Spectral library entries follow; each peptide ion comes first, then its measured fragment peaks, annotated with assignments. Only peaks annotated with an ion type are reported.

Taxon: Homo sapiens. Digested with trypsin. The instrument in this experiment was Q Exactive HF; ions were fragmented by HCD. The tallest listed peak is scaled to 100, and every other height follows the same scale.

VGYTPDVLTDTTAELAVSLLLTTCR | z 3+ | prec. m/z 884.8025
906.509 : 100 <y8>
593.310 : 70 <y5>
1005.576 : 66 <y9>
706.393 : 66 <y6>
480.224 : 61 <y4>
732.350 : 52 <b7>
1076.618 : 43 <y10>
136.076 : 39 <imm(Y)>
819.475 : 36 <y7>
1463.701 : 35 <b14>
421.212 : 28 <b4>
379.176 : 27 <y3>
845.435 : 20 <b8>
185.128 : 18 <internal LA>
201.087 : 17 <internal AE>
175.119 : 14 <y1>
102.056 : 13 <imm(E)>
197.129 : 13 <internal LT-H2O>
129.102 : 12 <a2>
1245.597 : 12 <b12-H2O>
320.161 : 12 <b3>
201.123 : 11 <internal SL>
714.341 : 10 <b7-H2O>
157.133 : 10 <internal LA-CO>
1190.699 : 10 <y11 isotope>
403.199 : 10 <b4-H2O>
215.139 : 9 <internal LT>
171.113 : 9 <internal AV>
1189.688 : 9 <y11>
278.128 : 8 <y2>
199.108 : 8 <internal TP>
1445.667 : 8 <b14-H2O>
P(correct): 99%

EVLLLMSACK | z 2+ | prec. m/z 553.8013
201.124 : 100 <a2>
652.317 : 78 <y6>
539.232 : 55 <y5>
229.119 : 51 <b2>
765.403 : 49 <y7>
878.486 : 42 <y8>
408.192 : 36 <y4>
129.103 : 34 <y1-H2O>
199.181 : 26 <internal LL-CO>
324.193 : 25 <b3-H2O>
227.176 : 20 <internal LL>
250.122 : 19 <y2>
147.113 : 17 <y1>
102.056 : 17 <a1>
104.053 : 14 <imm(M)>
211.107 : 14 <b2-H2O>
321.159 : 13 <y3>
342.203 : 13 <b3>
130.087 : 11 <y1-NH3>
437.278 : 7 <b4-H2O>
340.261 : 6 <internal LLL>
P(correct): 99%

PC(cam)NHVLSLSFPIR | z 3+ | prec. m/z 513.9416
509.192 : 100 <b4>
120.081 : 96 <imm(F)>
619.356 : 90 <y5>
819.472 : 84 <y7>
385.256 : 66 <y3>
932.561 : 49 <y8>
175.119 : 40 <y1>
110.071 : 33 <imm(H)>
532.323 : 33 <y4>
608.260 : 33 <b5>
304.634 : 30 <b5++>
368.231 : 29 <y3-NH3>
481.197 : 29 <a4>
255.100 : 27 <b4++>
201.123 : 27 <internal LS>
173.129 : 25 <internal LS-CO>
395.687 : 23 <b7-H2O++>
732.438 : 20 <y6>
496.242 : 18 <b9-NH3++>
183.149 : 13 <internal PI-CO>
361.177 : 11 <b6++>
372.135 : 11 <b3>
211.144 : 10 <internal PI>
808.374 : 10 <b7>
790.371 : 8 <b7-H2O>
193.131 : 8 <y3++>
P(correct): 99%